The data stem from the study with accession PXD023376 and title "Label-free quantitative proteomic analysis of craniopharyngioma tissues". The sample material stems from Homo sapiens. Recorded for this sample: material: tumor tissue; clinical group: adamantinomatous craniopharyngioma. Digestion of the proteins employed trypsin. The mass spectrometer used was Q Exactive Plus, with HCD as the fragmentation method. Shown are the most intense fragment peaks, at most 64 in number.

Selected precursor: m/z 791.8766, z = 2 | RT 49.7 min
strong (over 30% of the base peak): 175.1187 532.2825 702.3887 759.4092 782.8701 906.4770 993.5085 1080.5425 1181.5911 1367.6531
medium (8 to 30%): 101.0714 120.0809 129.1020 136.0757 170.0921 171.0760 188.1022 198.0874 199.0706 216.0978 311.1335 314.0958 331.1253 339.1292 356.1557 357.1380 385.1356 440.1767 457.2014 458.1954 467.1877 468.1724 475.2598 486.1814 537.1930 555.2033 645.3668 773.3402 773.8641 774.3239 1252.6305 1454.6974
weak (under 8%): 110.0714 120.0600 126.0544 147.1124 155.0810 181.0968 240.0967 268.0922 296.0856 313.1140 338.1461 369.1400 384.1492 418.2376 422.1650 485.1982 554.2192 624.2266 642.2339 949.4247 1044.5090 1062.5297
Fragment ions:
y1: 175.1187
y4: 418.2376
y5: 475.2598
y6: 532.2825
y7: 645.3668
y8: 702.3887
y9: 759.4092
y10: 906.4770
y11: 993.5085
y12: 1080.5425
y13: 1181.5911
y14: 1252.6305
y15: 1367.6531
y16: 1454.6974
b2: 216.0978
b3: 331.1253
y12-H2O: 1062.5297
b2-H2O: 198.0874
b2-NH3: 199.0706
b3-H2O: 313.1140
b3-NH3: 314.0958
b4-H2O: 384.1492
b4-NH3: 385.1356
b5-H2O: 485.1982
b5-NH3: 486.1814
a1: 101.0714
a2: 188.1022
p-H2O++: 782.8701
imm F: 120.0809
Best match: QSS[Formyl]ATSSFGGLGGGSVR
Certainty: 90%
Modified residues: formylation on S3
Elemental formula: C64H103N21O26
Monoisotopic mass: 1581.7383 Da
Matched intensity: 71%
Cleavages seen: 14 of 16
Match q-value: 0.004